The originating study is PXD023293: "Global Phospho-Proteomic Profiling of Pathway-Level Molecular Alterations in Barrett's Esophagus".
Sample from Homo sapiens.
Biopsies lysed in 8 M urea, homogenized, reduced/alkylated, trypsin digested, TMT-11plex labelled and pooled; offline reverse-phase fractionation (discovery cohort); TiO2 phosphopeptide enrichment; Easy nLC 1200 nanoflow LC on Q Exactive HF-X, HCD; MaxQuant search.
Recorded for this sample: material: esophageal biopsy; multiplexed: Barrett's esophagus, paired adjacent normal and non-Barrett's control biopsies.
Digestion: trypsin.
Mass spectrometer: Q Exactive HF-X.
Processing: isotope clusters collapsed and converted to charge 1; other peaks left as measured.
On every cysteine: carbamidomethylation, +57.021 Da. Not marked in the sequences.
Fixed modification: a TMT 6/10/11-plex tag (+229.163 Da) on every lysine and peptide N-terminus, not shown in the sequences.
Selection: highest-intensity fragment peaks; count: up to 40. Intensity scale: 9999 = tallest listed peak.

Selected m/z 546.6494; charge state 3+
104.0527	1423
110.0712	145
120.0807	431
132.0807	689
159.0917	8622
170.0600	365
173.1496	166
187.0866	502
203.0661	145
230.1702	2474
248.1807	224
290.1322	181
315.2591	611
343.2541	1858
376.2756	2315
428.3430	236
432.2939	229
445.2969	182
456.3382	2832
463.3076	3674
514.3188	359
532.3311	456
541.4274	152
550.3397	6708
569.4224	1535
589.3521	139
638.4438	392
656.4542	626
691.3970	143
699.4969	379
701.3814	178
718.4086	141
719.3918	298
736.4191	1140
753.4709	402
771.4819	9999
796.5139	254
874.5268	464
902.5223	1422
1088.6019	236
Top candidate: LLLSDMWSSK, 0.99
PTMs: only the fixed ones
Formula: C69[13C]8H126N14[15N]2O20S
Monoisotopic mass: 1636.9264 Da
Precursor mass error: -0.0 ppm
Explained intensity: 92%
Source protein: Plakophilin-1 (PKP1, Q13835)
Residues the ladder does not order: none
Peak assignments: M immonium at 104.0527, W immonium at 159.0917, internal SD at 203.0661, tag ion at 230.1702, a1+ at 315.2591, b1+ at 343.2541, y1+ at 376.2756, a2+ at 428.3430, y2-H2O+ at 445.2969, b2+ at 456.3382, y2+ at 463.3076, y3-H2O+ at 532.3311, a3+ at 541.4274, y3+ at 550.3397, b3+ at 569.4224, b4-H2O+ at 638.4438, b4+ at 656.4542, y4-H2O+ at 718.4086, y4-NH3+ at 719.3918, y4+ at 736.4191, b5-H2O+ at 753.4709, b5+ at 771.4819, a6+ at 874.5268, b6+ at 902.5223, b7+ at 1088.6019